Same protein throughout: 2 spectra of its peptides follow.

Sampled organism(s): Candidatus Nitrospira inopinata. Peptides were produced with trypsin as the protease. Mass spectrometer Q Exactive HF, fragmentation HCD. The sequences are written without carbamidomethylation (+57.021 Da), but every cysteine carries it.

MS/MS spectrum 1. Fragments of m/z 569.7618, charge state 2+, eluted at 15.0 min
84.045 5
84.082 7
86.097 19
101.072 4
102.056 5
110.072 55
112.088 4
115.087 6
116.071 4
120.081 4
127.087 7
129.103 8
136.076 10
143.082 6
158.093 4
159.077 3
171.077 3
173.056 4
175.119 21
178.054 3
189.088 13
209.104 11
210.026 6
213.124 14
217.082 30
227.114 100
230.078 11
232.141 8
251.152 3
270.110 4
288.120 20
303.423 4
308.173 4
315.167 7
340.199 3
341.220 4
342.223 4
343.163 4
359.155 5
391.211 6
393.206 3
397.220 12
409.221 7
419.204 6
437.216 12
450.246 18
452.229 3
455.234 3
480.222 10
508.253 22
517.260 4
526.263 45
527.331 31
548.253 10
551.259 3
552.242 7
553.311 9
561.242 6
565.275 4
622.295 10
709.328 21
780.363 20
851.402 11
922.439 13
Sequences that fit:
#1 SEAAASGN(+0.98)AFGR [confident]
Fragment assignments: 175.119 is y1 +R, 232.141 is y2 +G, 450.246 is y4 +AF, 565.275 is y5 +N(+0.98), 622.295 is y6 +G, 709.328 is y7 +S, 780.363 is y8 +A, 851.402 is y9 +A, 922.439 is y10 +A, 217.082 is b2 +SE, 288.120 is b3 +A, 359.155 is b4 +A, 158.093 is y1-NH3, 548.253 is y5-NH3, 270.110 is b3-H2O, 189.088 is a2, 343.163 is internal EAAA, 84.045 is imm E-H2O, 102.056 is imm E, 112.088 is imm R-NH3, 120.081 is imm F

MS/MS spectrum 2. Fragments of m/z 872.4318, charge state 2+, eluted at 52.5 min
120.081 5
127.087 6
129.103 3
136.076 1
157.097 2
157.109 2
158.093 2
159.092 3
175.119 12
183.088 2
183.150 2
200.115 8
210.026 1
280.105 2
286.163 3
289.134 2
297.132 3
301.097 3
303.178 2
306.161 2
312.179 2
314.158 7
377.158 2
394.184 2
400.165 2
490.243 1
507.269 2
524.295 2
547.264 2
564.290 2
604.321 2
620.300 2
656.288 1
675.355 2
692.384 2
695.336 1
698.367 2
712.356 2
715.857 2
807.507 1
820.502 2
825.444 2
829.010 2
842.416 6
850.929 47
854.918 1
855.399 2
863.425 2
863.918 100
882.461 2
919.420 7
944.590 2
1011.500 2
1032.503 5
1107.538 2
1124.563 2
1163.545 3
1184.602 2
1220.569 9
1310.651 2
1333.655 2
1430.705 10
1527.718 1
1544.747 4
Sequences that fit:
#1 (+43.01)-RNPLGMLGNQWQMR [fairly confident]
Fragment assignments: 175.119 is y1 +R, 306.161 is y2 +M, 620.300 is y4 +WQ, 919.420 is y7 +GNQ, 1032.503 is y8 +L, 1163.545 is y9 +M, 1220.569 is y10 +G, 1333.655 is y11 +L, 1430.705 is y12 +P, 715.857 is y12(2+), 1544.747 is y13 +N, 200.115 is b1 +(+43.01)-R, 314.158 is b2 +N, 524.295 is b4 +PL, 712.356 is b6 +GM, 825.444 is b7 +L, 882.461 is b8 +G, 1124.563 is b10 +NQ, 1310.651 is b11 +W, 157.109 is y1-H2O, 158.093 is y1-NH3, 289.134 is y2-NH3, 1527.718 is y13-NH3, 297.132 is b2-NH3, 394.184 is b3-NH3, 507.269 is b4-NH3, 564.290 is b5-NH3, 695.336 is b6-NH3, 490.243 is b9-NH3(2+), 1107.538 is b10-NH3, 286.163 is a2, 863.425 is precursor-H2O(2+), 863.918 is precursor-NH3(2+), 159.092 is imm W

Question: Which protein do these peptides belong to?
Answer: Alpha/beta hydrolase (NITINOP_0059, A0A0S4KKT2).

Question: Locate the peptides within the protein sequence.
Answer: SEAAASGNAFGR (184-195), RNPLGMLGNQWQMR (364-377).

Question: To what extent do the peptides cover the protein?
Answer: Residues covered: 26; residues in the protein: 379; coverage: 7%.